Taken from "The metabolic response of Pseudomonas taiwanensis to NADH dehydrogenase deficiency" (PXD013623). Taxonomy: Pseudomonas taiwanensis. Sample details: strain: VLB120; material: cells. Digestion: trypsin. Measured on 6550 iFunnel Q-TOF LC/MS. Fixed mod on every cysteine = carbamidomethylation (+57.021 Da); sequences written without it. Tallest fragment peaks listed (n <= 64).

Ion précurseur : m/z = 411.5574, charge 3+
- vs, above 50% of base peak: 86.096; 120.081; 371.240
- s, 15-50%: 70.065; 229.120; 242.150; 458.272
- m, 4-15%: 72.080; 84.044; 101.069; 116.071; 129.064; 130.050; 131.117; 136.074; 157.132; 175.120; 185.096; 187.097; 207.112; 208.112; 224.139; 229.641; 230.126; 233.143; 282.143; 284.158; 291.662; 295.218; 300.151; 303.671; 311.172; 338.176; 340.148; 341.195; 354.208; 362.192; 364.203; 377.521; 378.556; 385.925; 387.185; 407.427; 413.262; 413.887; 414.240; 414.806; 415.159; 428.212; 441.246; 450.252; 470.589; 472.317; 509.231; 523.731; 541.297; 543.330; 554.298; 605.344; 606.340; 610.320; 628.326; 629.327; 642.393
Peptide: LQLDASFSPVR (99%)
Explained intensity: 60%
Protein: DNA-directed RNA polymerase subunit alpha (rpoA, A0ABR6VD68)
Protein positions: 170-180
Observed mass: 1231.650 Da
Residues whose order the peaks leave open: L1-Q2, L3-A5, P9-V10
Fragment assignments:
70.065	Imm-P
72.080	Imm-V
84.044	Imm-Q-NH3
86.096	Imm-L/I
120.081	Imm-F
175.120	y1
224.139	b2-H2O
229.120	int LD
229.641	y4(2+)
242.150	b2
284.158	int SPV
338.176	y6-NH3(2+)
354.208	y3-NH3
371.240	y3
387.185	int LDAS
428.212	int QLDA
441.246	y4-NH3
458.272	y4
541.297	b5
605.344	y5
610.320	b6-H2O
628.326	b6